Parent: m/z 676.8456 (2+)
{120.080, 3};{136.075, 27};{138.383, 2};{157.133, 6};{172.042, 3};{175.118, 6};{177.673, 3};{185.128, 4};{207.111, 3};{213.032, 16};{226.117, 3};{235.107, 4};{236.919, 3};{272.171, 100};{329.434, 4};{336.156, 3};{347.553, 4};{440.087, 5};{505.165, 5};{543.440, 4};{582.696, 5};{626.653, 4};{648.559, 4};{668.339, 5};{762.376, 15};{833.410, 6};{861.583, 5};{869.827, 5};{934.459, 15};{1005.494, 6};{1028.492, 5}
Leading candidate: ALYATAFEVDPR, secure, 99%
Modifications: none
Precursor error: -0.4 ppm
Cleavages seen: 7 of 11
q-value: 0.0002
Source protein: Vitamin B12-dependent ribonucleotide reductase (THSYN_20610, A0A2K8UCF2)
Species: Candidatus Thiodictyon
Order not shown by the fragments: A1-L2, F7-D10
Annotation:
{120.080, 3} (imm. F);{136.075, 27} (imm. Y);{138.383, 2} (n/a);{157.133, 6} (a2);{172.042, 3} (n/a);{175.118, 6} (y1);{177.673, 3} (n/a);{185.128, 4} (b2);{207.111, 3} (int YA-CO);{213.032, 16} (n/a);{226.117, 3} (n/a);{235.107, 4} (int YA);{236.919, 3} (n/a);{272.171, 100} (y2);{329.434, 4} (n/a);{336.156, 3} (int YAT);{347.553, 4} (n/a);{440.087, 5} (n/a);{505.165, 5} (n/a);{543.440, 4} (n/a);{582.696, 5} (n/a);{626.653, 4} (n/a);{648.559, 4} (n/a);{668.339, 5} (n/a);{762.376, 15} (y6);{833.410, 6} (y7);{861.583, 5} (n/a);{869.827, 5} (n/a);{934.459, 15} (y8);{1005.494, 6} (y9);{1028.492, 5} (n/a)

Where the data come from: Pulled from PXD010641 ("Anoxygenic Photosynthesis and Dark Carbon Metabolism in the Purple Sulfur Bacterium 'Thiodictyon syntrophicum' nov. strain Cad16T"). The sample derives from Candidatus Thiodictyon syntrophicum str. Cad16. Purple sulfur bacterium str. Cad16T cultures were incubated in dialysis bags in the Lake Cadagno chemocline for three months. Samples were taken during day (light) and night (dark) to compare the proteome by label-free quantitative proteomics. Recorded for this sample: strain: Cad16T; genome: GCA_002813775.1; material: cells from in situ dialysis bag culture; medium: autotrophic Pfennig's medium II; setting: Lake Cadagno chemocline, in situ. Digest: trypsin. Setup: Q Exactive, HCD.